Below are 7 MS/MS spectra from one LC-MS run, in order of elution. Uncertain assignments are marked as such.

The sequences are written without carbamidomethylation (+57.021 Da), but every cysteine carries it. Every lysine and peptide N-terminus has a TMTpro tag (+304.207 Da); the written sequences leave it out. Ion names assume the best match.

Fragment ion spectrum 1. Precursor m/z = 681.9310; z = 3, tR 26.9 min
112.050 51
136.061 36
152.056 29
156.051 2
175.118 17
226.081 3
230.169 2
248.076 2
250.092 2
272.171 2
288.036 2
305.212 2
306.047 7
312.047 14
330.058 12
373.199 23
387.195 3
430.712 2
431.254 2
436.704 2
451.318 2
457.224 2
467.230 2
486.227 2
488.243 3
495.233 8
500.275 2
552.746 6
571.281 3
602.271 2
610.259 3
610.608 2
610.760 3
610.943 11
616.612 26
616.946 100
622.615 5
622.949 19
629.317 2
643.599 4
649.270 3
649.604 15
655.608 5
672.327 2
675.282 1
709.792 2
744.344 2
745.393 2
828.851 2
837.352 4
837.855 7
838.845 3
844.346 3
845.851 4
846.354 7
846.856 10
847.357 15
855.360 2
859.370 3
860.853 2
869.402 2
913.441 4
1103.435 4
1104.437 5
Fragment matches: 175.118 (y1), 387.195 (y3), 488.243 (y4), 745.393 (y6), 373.199 (y6^2), 430.712 (y7^2), 495.233 (y8^2), 552.746 (y9^2), 610.259 (y10^2), 486.227 (y8-H2O^2), 431.254 (b2-H3PO4), 649.270 (prec-H3PO4^3), 305.212 (intact tag), 610.760 (y10^2 13C)
Assignment: GS(ph)S(ph)EDDEDTRTPDR
Confidence in the match: 0.85
Next best: none close
Modifications: phosphorylation on S2 and phosphorylation on S3

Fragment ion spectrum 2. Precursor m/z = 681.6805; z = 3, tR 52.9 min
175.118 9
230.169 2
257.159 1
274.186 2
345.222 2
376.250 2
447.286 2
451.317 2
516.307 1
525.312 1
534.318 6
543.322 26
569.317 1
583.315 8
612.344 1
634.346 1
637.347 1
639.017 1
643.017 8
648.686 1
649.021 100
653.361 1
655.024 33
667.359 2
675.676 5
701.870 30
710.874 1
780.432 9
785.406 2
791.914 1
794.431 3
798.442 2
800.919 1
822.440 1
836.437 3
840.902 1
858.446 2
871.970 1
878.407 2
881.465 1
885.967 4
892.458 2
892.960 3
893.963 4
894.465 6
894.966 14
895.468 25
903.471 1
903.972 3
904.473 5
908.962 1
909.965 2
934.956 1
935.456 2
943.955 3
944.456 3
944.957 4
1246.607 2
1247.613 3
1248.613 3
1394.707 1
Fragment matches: 175.118 (y1), 274.186 (y2), 345.222 (y3), 543.322 (y5), 878.407 (y8), 376.250 (b1), 447.286 (b2), 534.318 (b3), 794.431 (b5), 881.465 (b6), 583.315 (b8^2), 667.359 (b10^2), 934.956 (b15^2), 257.159 (y2-NH3), 525.312 (y5-H2O), 612.344 (y6-H3PO4), 780.432 (y8-H3PO4), 785.406 (y15-H3PO4^2), 516.307 (b3-H2O), 701.870 (b11-H3PO4^2), 800.919 (b13-H3PO4^2), 840.902 (b13-H2O^2), 836.437 (b14-H3PO4^2), 885.967 (b15-H3PO4^2), 649.021 (prec-H3PO4^3), 675.676 (prec-H2O^3), 935.456 (b15^2 13C)
Assignment: AASPYSQRPAS(ph)PTAVR
Confidence in the match: 0.99
Next best: none close
Modifications: phosphorylation on S11

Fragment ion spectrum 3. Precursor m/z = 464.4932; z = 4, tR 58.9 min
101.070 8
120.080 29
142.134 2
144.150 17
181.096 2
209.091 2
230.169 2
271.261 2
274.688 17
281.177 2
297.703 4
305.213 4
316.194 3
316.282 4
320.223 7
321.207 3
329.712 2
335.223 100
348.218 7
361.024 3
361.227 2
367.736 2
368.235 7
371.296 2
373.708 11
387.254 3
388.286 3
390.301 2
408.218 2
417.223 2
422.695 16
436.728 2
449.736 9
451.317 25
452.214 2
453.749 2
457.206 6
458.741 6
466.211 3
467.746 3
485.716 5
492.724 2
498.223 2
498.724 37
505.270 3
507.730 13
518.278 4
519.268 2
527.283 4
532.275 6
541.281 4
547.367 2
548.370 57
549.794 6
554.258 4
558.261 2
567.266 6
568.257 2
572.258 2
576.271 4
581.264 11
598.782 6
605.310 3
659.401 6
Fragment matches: 451.317 (y1), 548.370 (y2), 274.688 (y2^2), 422.695 (b4^2), 466.211 (b5^2), 659.401 (y3-NH3), 316.194 (b3-H3PO4^2), 373.708 (b4-H3PO4^2), 417.223 (b5-H3PO4^2), 457.206 (b5-H2O^2), 467.746 (b6-H3PO4^2), 507.730 (b6-H2O^2), 541.281 (b7-H3PO4^2), 581.264 (b7-H2O^2), 605.310 (b8-H3PO4^2), 101.070 (imm Q), 120.080 (imm F), 305.213 (intact tag)
Assignment: RTS(ph)DSTFQPK
Confidence in the match: 0.65
Next best: RT(ph)SDSTFQPK (confidence 0.30)
The fragments leave the site open.

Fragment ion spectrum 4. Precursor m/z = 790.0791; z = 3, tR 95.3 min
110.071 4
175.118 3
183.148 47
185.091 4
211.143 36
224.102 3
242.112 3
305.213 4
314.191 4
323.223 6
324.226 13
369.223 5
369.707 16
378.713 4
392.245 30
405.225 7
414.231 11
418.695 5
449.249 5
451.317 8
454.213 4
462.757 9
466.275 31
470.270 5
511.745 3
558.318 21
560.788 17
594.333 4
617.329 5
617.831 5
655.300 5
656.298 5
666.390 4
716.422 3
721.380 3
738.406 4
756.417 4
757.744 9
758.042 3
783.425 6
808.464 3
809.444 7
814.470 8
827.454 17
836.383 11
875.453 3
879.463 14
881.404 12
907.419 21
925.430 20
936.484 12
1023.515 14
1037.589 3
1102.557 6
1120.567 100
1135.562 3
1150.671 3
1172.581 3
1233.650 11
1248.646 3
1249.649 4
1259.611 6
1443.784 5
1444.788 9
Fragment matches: 175.118 (y1), 369.223 (y3), 466.275 (y4), 594.333 (y5), 879.463 (y8), 936.484 (y9), 1023.515 (y10), 1120.567 (y11), 560.788 (y11^2), 1233.650 (y12), 617.329 (y12^2), 1443.784 (y14), 392.245 (b1), 656.298 (b3), 925.430 (b6), 1135.562 (b8), 1248.646 (b9), 449.249 (y4-NH3), 1102.557 (y11-H2O), 558.318 (b3-H3PO4), 756.417 (b5-H3PO4), 836.383 (b5-H2O), 827.454 (b6-H3PO4), 907.419 (b6-H2O), 1037.589 (b8-H3PO4), 1150.671 (b9-H3PO4), 183.148 (PI-CO internal), 185.091 (PS internal), 211.143 (PI internal), 224.102 (PSG-H2O internal), 242.112 (PSG internal), 324.226 (PIL internal), 305.213 (intact tag), 617.831 (y12^2 13C), 1249.649 (b9 13C), 1444.788 (y14 13C)
Assignment: SPS(ph)PTAPILPSGPSTQPPPR
Confidence in the match: 0.98
Next best: none close
Modifications: phosphorylation on S3

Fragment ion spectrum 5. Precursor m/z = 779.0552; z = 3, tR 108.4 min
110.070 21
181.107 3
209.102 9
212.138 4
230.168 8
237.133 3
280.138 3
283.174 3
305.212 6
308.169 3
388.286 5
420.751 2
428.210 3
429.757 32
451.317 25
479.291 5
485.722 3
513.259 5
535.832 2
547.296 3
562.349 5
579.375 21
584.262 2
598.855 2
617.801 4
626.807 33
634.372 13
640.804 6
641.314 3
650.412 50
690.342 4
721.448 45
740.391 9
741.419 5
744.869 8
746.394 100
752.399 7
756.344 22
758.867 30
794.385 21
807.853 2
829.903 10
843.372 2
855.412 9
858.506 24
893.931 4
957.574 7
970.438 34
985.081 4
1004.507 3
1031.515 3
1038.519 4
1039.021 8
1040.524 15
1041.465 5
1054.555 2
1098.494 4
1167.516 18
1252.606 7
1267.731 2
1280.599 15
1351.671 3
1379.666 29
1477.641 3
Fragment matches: nothing assigned
Assignment: not identified

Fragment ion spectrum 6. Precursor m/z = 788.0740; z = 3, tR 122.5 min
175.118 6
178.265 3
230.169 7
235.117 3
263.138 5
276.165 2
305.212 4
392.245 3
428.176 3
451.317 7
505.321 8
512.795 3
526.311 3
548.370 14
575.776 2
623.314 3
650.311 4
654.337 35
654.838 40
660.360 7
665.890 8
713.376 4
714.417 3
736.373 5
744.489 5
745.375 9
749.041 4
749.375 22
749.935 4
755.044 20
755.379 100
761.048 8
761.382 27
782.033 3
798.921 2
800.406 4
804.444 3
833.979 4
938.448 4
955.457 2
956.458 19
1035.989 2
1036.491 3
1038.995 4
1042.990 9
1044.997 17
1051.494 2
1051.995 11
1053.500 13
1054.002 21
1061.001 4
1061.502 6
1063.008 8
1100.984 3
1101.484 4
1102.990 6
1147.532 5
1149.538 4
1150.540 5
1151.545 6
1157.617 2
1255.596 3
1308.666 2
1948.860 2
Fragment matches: 451.317 (y1), 548.370 (y2), 744.489 (y4), 505.321 (y7^2), 956.458 (y15-H2O^2), 660.360 (b4-H3PO4), 1255.596 (b9-H3PO4), 305.212 (intact tag)
Assignment: QSGT(ph)PGFLT(ph)PPAPVPK
Confidence in the match: 0.30
Next best: QS(ph)GTPGFLT(ph)PPAPVPK (confidence 0.05)
The fragments leave the site open.

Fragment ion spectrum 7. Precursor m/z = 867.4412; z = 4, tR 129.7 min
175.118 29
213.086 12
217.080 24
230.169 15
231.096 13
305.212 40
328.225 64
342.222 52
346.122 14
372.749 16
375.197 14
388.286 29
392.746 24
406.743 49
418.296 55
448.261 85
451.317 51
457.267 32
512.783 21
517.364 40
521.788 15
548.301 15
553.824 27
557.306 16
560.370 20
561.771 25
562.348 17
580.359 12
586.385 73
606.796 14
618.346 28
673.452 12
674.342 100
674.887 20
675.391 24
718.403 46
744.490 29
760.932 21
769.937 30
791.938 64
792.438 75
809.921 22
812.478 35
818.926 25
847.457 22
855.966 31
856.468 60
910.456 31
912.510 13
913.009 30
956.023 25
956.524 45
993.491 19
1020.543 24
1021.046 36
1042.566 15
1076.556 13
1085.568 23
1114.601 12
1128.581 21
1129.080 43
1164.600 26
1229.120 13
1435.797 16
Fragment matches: 175.118 (y1), 375.197 (y3), 674.342 (y6), 553.824 (y7^2), 618.346 (y8^2), 674.887 (y9^2), 1435.797 (y10), 718.403 (y10^2), 791.938 (y11^2), 855.966 (y12^2), 912.510 (y13^2), 956.023 (y14^2), 1020.543 (y15^2), 1128.581 (y17^2), 418.296 (b1), 517.364 (b2), 910.456 (b5), 847.457 (y12-NH3^2), 1076.556 (y16-NH3^2), 586.385 (b3-H3PO4), 812.478 (b5-H3PO4), 993.491 (b6-H2O), 1042.566 (b7-H3PO4), 346.122 (SEE internal), 305.212 (intact tag), 675.391 (y9^2 13C), 792.438 (y11^2 13C), 856.468 (y12^2 13C), 956.524 (y14^2 13C), 1021.046 (y15^2 13C), 1129.080 (y17^2 13C)
Assignment: LVS(ph)PETEASEESLQFSLEKPTTAER
Confidence in the match: 0.98
Next best: none close
Modifications: phosphorylation on S3

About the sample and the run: Proteins were proteolysed with trypsin. Spectra were acquired by HCD fragmentation.